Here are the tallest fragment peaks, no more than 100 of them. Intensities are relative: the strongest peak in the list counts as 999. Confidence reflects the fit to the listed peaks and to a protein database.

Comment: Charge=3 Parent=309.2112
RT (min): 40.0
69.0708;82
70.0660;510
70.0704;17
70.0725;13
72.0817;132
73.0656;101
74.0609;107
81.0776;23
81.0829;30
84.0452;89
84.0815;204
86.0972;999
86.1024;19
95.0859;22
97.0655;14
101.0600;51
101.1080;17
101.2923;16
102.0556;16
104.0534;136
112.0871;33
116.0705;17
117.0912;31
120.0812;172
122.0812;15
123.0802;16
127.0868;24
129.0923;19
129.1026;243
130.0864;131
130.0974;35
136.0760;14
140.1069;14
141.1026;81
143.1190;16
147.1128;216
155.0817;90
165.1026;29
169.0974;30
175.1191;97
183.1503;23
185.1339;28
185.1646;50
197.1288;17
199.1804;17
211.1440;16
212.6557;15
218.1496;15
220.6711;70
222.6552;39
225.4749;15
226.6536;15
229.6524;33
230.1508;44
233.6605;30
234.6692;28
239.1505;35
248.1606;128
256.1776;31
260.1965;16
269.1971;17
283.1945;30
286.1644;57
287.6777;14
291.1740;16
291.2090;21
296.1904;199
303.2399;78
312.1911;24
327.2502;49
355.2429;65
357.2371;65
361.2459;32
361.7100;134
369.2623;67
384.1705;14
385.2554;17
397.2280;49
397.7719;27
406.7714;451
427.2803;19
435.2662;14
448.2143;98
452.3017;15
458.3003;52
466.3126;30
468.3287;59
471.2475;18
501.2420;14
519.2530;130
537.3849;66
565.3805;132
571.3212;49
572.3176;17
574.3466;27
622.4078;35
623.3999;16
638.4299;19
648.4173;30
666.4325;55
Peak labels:
ion	m/z
y1	147.1128
y1 2+	74.0609
y2	248.1606
y3	361.2459
y4	458.3003
y4 2+	229.6524
y6 2+	357.2371
y7 2+	406.7714
b3	369.2623
b3 2+	185.1339
b4	468.3287
b4 2+	234.6692
b5	565.3805
b5 2+	283.1945
y1-H2O	129.1026
y1-NH3	130.0864
y2-H2O	230.1508
y2-NH3 2+	116.0705
a2	185.1646
a5	537.3849
internal PL-CO	183.1503
internal VP	197.1288
internal PL	211.1440
internal VR	256.1776
internal PLT	312.1911
internal VRV	355.2429
internal VRVP	452.3017
internal RVPL	466.3126
immonium P	70.0660
immonium V	72.0817
immonium K-NH3	84.0815
immonium L/I	86.0972
immonium K	101.1080
immonium R-NH3	112.0871
Likeliest peptide: IVRVPLTK (99%)
Modifications: none
Elemental formula: C43H80N12O10
Theoretical neutral mass: 924.6120 Da
Explained intensity: 59%
Protein: Sphingosine-1-phosphate lyase 1 (SGPL1, O95470)
Position in protein: 256-263
Taxon: Homo sapiens
Precursor neutral mass: 924.612 Da

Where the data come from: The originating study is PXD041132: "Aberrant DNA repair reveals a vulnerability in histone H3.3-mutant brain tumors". Organism: Homo sapiens. Recorded for this sample: strain: U2OS; material: cells (histone gel bands from total extract). The protein sample was treated with trypsin for digestion. These are HCD spectra acquired on Q Exactive HF.